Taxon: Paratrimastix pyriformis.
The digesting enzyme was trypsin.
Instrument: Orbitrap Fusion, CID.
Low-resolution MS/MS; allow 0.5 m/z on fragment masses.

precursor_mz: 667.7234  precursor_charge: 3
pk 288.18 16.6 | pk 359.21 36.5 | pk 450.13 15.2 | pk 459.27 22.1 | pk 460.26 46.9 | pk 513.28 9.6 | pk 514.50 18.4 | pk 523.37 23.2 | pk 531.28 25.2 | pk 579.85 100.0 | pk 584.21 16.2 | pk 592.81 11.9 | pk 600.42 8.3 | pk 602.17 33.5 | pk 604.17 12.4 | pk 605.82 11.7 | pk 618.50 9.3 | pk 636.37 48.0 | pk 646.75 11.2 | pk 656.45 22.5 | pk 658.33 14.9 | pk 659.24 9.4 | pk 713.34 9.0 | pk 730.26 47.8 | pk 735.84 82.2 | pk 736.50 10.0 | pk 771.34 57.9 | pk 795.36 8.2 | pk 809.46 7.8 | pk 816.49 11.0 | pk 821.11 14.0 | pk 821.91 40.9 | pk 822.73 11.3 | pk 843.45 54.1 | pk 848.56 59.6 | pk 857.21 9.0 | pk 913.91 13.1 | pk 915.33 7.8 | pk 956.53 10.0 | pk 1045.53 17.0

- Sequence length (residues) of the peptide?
  Its length is 17 residues.

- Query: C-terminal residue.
  Arginine, symbol R.

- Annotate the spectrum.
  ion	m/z
y2 +LR	288.18
y3 +A	359.21
y4 +T	460.26
y5 +A	531.28
y6 +A	602.17
y7 +Q	730.26
y8 +I	843.45
y9 +I	956.53
b6	816.49
b8 +TQ	1045.53
b8^2+	523.37
b9^2+ +I	579.85
b10^2+ +I	636.37
b12^2+ +QA	735.84
b13^2+ +A	771.34
b14^2+ +T	821.91
b16^2+ +AL	913.91
y5-H2O	513.28
y7-NH3	713.34
y16-H2O^2+	821.11
b15-H2O^2+	848.56
y6-H2O or y11-H2O^2+	584.21

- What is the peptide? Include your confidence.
  [TMT6plex]-LSDASLTQIIQAATALR, very strong

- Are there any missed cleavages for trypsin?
  No missed sites.

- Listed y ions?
  y2, y3, y4, y5, y6, y7, y8 and y9.